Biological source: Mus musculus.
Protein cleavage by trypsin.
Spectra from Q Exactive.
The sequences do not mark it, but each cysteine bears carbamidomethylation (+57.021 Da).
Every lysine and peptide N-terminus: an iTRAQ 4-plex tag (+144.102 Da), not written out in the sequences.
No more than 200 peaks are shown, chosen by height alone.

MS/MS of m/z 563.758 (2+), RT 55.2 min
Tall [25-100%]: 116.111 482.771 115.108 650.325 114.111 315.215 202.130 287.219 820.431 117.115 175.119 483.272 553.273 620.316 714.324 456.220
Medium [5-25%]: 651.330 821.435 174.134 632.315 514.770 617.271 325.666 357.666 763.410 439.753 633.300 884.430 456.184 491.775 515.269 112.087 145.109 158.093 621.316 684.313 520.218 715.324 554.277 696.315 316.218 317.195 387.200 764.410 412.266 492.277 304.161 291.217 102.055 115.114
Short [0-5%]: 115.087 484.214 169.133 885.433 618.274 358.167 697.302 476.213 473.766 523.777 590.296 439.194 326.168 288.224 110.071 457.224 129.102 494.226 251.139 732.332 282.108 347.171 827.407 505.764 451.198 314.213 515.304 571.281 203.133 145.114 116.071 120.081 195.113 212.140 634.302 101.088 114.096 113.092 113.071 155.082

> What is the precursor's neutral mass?
By the relation M = (m/z − 1.00728) × 2, M is 1125.501 Da.

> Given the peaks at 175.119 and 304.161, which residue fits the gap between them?
It works out to 129.042, which fits glutamate (E) (residue mass 129.043).

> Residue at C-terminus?
The residue is arginine (R).

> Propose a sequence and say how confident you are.
GLPPS(+79.97)M(+15.99)ER [0.99]

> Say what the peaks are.
102.055 [imm E]; 112.087 [imm R-NH3]; 113.092 [imm R-NH3+i]; 114.111 [reporter ion]; 115.108 [reporter ion]; 115.114 [reporter ion]; 116.111 [reporter ion]; 117.115 [reporter ion]; 145.109 [intact tag]; 158.093 [y1-NH3]; 174.134 [a1]; 175.119 [y1]; 195.113 [internal PP]; 202.130 [b1]; 203.133 [b1+i]; 287.219 [a2]; 288.224 [a2+i]; 304.161 [y2]; 315.215 [b2]; 316.218 [b2+i]; 357.666 [y6-H3PO4²⁺]; 358.167 [y6-H3PO4²⁺+i]; 387.200 [y3-CH4SO]; 412.266 [b3]; 451.198 [y3]; 514.770 [precursor-H3PO4²⁺]; 515.269 [precursor-H3PO4²⁺+i]; 520.218 [y4-H3PO4]; 617.271 [y5-H3PO4]; 618.274 [y5-H3PO4+i]; 714.324 [y6-H3PO4]; 715.324 [y6-H3PO4+i]; 827.407 [y7-H3PO4]

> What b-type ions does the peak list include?
b1, b2 and b3.

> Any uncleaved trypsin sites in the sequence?
Count: 0.

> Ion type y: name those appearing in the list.
y1, y2 and y3.

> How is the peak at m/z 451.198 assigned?
You are looking at y3 at m/z 451.198, which corresponds to the last 3 residues (MER), charge 1+.